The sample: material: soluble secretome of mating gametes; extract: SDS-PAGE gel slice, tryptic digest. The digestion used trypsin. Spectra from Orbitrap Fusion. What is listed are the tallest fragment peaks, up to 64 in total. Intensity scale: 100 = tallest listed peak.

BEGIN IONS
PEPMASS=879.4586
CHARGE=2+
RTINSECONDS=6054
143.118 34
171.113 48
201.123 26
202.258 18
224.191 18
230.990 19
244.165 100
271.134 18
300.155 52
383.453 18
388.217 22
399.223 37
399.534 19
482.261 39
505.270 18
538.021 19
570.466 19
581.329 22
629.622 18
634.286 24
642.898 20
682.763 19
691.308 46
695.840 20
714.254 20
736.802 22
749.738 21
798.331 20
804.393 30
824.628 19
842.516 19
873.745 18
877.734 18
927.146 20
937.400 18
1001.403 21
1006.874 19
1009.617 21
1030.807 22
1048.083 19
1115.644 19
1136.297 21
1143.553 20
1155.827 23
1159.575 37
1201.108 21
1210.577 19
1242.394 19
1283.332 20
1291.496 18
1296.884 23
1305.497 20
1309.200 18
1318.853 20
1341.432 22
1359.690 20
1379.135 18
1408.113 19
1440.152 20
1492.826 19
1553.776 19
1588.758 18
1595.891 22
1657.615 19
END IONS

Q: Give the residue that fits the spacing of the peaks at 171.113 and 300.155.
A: Difference 129.042, in line with glutamate (E) (residue mass 129.043).

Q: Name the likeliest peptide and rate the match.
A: AVEVTVQNLIGSGMDPK (99%)

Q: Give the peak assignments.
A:
ion	m/z
a2	143.118
b2	171.113
y2	244.165
b3	300.155
b4	399.223
b5-H2O	482.261
b6-H2O	581.329
y6	634.286
y7	691.308
y8	804.393
y11	1159.575
y13	1359.690

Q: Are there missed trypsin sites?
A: Zero missed sites.

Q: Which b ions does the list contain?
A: b2, b3 and b4.